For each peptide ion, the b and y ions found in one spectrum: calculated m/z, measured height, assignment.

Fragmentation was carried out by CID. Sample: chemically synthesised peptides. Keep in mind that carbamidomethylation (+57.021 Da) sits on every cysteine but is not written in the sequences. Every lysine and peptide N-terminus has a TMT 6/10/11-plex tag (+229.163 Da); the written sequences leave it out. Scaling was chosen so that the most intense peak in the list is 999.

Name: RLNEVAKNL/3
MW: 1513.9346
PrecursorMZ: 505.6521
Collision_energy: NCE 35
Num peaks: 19
193.6393 111 b1++
246.1448 44 y2
250.1813 44 b2++
307.2028 178 b3++
371.7241 999 b4++
386.2713 89 b1
387.2578 67 y5++
421.2583 378 b5++
456.7769 444 b6++
603.4027 444 y3
613.3983 133 b3
635.4058 266 b7++
674.4398 843 y4
692.4272 178 b8++
742.4409 111 b4
773.5082 422 y5
841.5093 67 b5
902.5508 466 y6
912.5464 67 b6

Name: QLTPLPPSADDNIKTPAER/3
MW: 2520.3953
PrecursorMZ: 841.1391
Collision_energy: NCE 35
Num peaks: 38
304.1616 12 y2
358.2288 217 b1
375.1987 24 y3
465.7821 36 y6++
471.3128 205 b2
472.2514 120 y4
522.3242 24 y7++
572.3605 470 b3
573.2991 217 y5
579.3456 939 y8++
636.8591 734 y9++
669.4133 72 b4
694.3726 72 y10++
729.8911 60 y11++
773.4072 120 y12++
782.4974 602 b5
821.9335 337 y13++
870.4599 999 y14++
927.0020 60 y15++
930.5570 72 y6
975.5283 782 y16++
976.6029 241 b7
1026.0521 325 y17++
1043.6411 60 y7
1063.6349 24 b8
1074.1093 96 b16++
1082.5942 313 y18++
1109.6278 84 b17++
1157.6840 72 y8
1174.1492 229 b18++
1249.6990 229 b10
1272.7109 48 y9
1364.7260 180 b11
1387.7379 24 y10
1458.7750 12 y11
1478.7688 12 b12
1642.8597 36 y13
1739.9126 36 y14

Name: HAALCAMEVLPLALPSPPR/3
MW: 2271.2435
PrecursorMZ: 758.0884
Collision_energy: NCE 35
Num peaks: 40
367.2291 20 b1
369.2245 60 y3
391.7127 10 b5++
427.2312 50 b6++
456.2565 20 y4
474.2873 180 y9++
492.7515 30 b7++
509.3033 10 b3
530.8293 50 y10++
553.3093 639 y5
557.2728 340 b8++
580.3635 10 y11++
606.8069 859 b9++
622.3874 40 b4
644.8848 60 y12++
663.3490 999 b10++
666.3933 260 y6
710.4050 30 y13++
711.8754 60 b11++
737.4304 180 y7
745.9236 40 y14++
768.4174 80 b12++
782.4181 20 b5
803.9360 420 b13++
850.5145 30 y8
853.4552 30 b6
860.4780 529 b14++
882.4810 10 y16++
909.0044 30 b15++
947.5673 909 y9
952.5204 100 b16++
953.5181 110 y18++
984.4957 30 b7
1001.0468 20 b17++
1049.5731 30 b18++
1060.6514 120 y10
1159.7197 30 y11
1212.6067 30 b9
1288.7623 20 y12
1325.6907 100 b10